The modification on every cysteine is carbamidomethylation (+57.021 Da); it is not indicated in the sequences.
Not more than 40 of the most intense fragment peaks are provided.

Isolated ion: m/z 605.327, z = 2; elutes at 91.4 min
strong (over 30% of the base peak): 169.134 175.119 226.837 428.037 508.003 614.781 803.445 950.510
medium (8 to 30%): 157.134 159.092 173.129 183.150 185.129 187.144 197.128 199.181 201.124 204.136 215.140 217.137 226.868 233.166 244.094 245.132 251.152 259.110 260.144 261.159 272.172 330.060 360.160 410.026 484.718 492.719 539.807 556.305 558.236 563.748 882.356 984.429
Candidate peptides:
- MKFSELWLR (99%)
Modifications: none
Theoretical neutral mass: 1208.6376 Da
Explained intensity: 24%
Backbone bonds with an ion: 4 of 8
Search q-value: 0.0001
Organism: Escherichia coli
Neutral mass: 1208.639 Da
Stretches of unproven order: S4-L8
Annotated peaks: y1 (175.119), y6 (803.445), y7 (950.510), y8(2+) (539.807), b2 (260.144), imm(W) (159.092)

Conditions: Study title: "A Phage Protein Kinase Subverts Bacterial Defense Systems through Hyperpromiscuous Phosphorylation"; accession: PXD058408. The sample under study is from Escherichia coli. Cells were lysed in guanidinium buffer, proteins precipitated on filter plates and digested with trypsin, and phosphopeptides enriched with Fe-NTA beads. Experimental condition: material: cells. Digestion was done with trypsin. Acquired with HCD fragmentation.